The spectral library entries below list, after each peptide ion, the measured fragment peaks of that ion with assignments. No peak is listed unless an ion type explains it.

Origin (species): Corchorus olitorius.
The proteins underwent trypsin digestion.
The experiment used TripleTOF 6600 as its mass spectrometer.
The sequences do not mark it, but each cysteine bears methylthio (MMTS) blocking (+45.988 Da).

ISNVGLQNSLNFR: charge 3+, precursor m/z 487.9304
101.072 25 = imm(Q), 171.116 21 = internal GL, 173.127 25 = a2, 175.115 29 = y1, 201.125 25 = b2, 202.084 55 = internal SN, 315.172 34 = b3, 419.205 25 = y3-NH3, 436.235 57 = y3, 532.282 13 = y4-NH3,
549.315 50 = y4, 636.351 75 = y5, 733.370 26 = y6-NH3, 750.395 100 = y6, 861.425 34 = y7-NH3, 878.455 30 = y7, 1030.528 8 = y9-H2O, 1031.508 9 = y9-NH3, 1048.587 13 = y9, 1147.609 8 = y10
Estimated confidence: 0.99